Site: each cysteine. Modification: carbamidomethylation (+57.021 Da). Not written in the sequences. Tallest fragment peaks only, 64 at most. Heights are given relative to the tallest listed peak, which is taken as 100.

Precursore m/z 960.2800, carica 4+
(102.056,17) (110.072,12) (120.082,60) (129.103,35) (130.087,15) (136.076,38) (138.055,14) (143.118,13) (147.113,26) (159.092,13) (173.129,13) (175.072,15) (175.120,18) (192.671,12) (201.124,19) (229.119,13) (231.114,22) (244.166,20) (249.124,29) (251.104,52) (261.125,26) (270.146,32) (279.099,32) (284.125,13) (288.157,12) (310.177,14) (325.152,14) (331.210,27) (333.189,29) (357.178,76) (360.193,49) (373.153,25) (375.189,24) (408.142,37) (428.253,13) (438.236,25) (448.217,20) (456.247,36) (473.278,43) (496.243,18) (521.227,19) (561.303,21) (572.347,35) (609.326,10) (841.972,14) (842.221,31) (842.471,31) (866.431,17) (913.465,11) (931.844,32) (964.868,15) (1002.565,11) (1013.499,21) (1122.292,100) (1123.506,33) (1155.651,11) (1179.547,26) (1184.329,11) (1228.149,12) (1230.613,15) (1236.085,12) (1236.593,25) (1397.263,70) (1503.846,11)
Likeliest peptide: SSLSVPYVIVPLKTGLQEVEVKAAVYHHFISDGVR
Assignment confidence: highly likely
Other contenders: nothing close
PTMs: none
Calculated monoisotopic mass: 3837.0829 Da
Error: +2.1 ppm
Share of listed intensity explained: 49%
Backbone bonds with an ion: 11 of 34
Source protein: Complement C3 (C3, P01024)
Residues: 892-926
Neutral mass: 3837.091 Da
Interpreted peaks: y(30)^3 = 1122.292 | b(4)-18 = 357.178 | y(25)^2 = 1397.263 | immonium F = 120.082 | VPY internal = 360.193 | PYVI internal = 473.278 | immonium Y = 136.076 | b(5)-18 = 456.247 | PYVIV internal = 572.347 | y(25)^3 = 931.844 | b(3)-18 = 270.146 | y(3) = 331.210 | b(4) = 375.189 | y(1) = 175.120 | immonium E = 102.056 | b(2) = 175.072 | y(10) = 1230.613 | y(26)^3 = 964.868 | EVKA internal = 428.253 | y(22)^2 = 1228.149 | b(3) = 288.157 | immonium H = 110.072 | y(32)^3 = 1184.329 | y(8)-17 = 913.465 | y(27)^3 = 1002.565

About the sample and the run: The sample was prepared from Homo sapiens. Sample conditions: material: blood plasma; clinical group: obesity; extract: undepleted plasma digest. Protein cleavage by trypsin. Fragmentation used: HCD.